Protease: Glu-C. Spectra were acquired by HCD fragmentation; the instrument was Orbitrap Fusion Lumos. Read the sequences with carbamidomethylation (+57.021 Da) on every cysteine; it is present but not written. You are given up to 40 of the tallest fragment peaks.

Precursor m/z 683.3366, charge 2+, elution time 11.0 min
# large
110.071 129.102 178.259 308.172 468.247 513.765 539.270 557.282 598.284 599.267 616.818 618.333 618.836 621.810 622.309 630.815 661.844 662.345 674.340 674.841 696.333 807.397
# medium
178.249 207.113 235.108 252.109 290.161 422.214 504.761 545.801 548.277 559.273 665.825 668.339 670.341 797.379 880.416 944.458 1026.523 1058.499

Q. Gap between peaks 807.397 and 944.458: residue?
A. That is a gap of 137.061, so it matches histidine (H) (residue mass 137.059).

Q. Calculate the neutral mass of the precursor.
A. 1364.659 Da, i.e. (m/z − 1.00728) × 2.

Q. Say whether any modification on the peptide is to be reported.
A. None.

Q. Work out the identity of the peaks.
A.
110.071 imm. H
235.108 y(2)-H2O
252.109 internal HN
290.161 b(3)-H2O
308.172 b(3)
422.214 b(4)
468.247 y(4)
504.761 b(9)-H2O 2+
513.765 b(9) 2+
548.277 b(10)-H2O 2+
557.282 b(10) 2+
559.273 b(5)
598.284 y(10) 2+
621.810 b(11)-H2O 2+
622.309 b(11)-H2O 2+ M+1
630.815 b(11) 2+
668.339 a(6)
670.341 y(6)
696.333 b(6)
797.379 b(7)
807.397 y(7)
880.416 b(8)-H2O
944.458 y(8)
1026.523 b(9)
1058.499 y(9)

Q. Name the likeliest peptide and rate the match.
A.
* GLHNHHTTKSFS (confidence 99%)

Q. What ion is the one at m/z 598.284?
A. That peak, m/z 598.284, is y(10) 2+: the last 10 residues (HNHHTTKSFS), charge 2+.

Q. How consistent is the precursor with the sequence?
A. Referenced to the computed m/z of 683.3365, the error is +0.1 ppm.